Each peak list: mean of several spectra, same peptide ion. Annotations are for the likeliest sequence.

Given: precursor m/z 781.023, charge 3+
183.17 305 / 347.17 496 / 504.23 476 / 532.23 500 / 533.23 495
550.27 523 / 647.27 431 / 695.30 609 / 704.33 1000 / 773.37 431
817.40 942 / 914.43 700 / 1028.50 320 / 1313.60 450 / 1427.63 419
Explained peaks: 347.17 is y3 +DGR, 533.23 is y4 +W, 647.27 is y5 +N, 704.33 is y6 +G, 817.40 is y7 +I, 914.43 is y8 +P, 1028.50 is y9 +N, 695.30 is y12 2+ +DMD, 773.37 is y14 2+ +GV, 550.27 is b5, 1313.60 is b12, 1427.63 is b13 +N, 532.23 is b5-H2O
Shortlist:
  ESLGYFVGVDMDNPIGNWDGR (99%)
Formula: C103H149N27O34S
Calculated monoisotopic mass: 2340.0481 Da
Backbone bonds with an ion: 10 of 20
Organism: Rattus norvegicus
Order taken from the database: E1-Y5, F6-V7, G8-V9, D10-D12, D19-R21

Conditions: Sample origin: Rattus norvegicus. Which fragmentation method? CID. Fragment m/z values are accurate only to about 0.5.